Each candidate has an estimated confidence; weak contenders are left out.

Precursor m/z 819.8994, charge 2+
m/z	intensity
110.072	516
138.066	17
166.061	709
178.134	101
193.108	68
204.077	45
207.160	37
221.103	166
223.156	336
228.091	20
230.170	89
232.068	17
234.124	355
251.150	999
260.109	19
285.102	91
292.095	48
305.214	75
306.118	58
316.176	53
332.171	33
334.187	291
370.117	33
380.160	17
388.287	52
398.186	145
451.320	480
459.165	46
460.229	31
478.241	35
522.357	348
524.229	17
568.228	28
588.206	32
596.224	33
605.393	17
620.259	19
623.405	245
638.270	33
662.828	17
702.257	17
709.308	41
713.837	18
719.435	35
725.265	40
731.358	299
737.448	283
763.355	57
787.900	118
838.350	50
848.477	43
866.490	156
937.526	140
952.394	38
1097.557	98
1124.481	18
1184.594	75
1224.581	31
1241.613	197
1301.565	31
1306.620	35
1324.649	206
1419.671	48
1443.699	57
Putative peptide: IHM[+15.9949]GSC[+57.0215]AENTAK[+304.2071]
Reliability: very high
Formula: C60[13C]7H112N18[15N]2O23S2
Theoretical neutral mass: 1637.7826 Da
Intensity explained: 70%
Bonds covered: 11 of 11
From protein: Acetyl-CoA acetyltransferase, mitochondrial (ACAT1, P24752)
Neutral mass: 1637.784 Da
Residues whose order the peaks leave open: none
Marked peaks:
m/z 110.07: H immonium
m/z 223.16: a2
m/z 251.15: b2
m/z 285.10: internal-HM[+15.9949]
m/z 292.10: internal-M[+15.9949]GS
m/z 305.21: intact tag
m/z 334.19: b3-CH4SO
m/z 398.19: b3
m/z 451.32: y1
m/z 478.24: b5-CH4SO
m/z 522.36: y2
m/z 524.23: b5-H2O
m/z 605.39: y3-H2O
m/z 623.41: y3
m/z 638.27: b6-CH4SO
m/z 709.31: b7-CH4SO
m/z 719.44: y4-H2O
m/z 731.36: y11-CH4SO 2+
m/z 737.45: y4
m/z 763.36: y11 2+
m/z 787.90: precursor-CH4SO 2+
m/z 838.35: b8-CH4SO
m/z 848.48: y5-H2O
m/z 866.49: y5
m/z 937.53: y6
m/z 952.39: b9-CH4SO
m/z 1097.56: y7
m/z 1124.48: b11-CH4SO
m/z 1184.59: y8
m/z 1224.58: y9-NH3
m/z 1241.61: y9
m/z 1324.65: y10-CH4SO

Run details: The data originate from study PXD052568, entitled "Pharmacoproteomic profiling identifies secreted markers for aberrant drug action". Sample: Homo sapiens. Recorded for this sample: strain: HepaRG. The protease used was trypsin.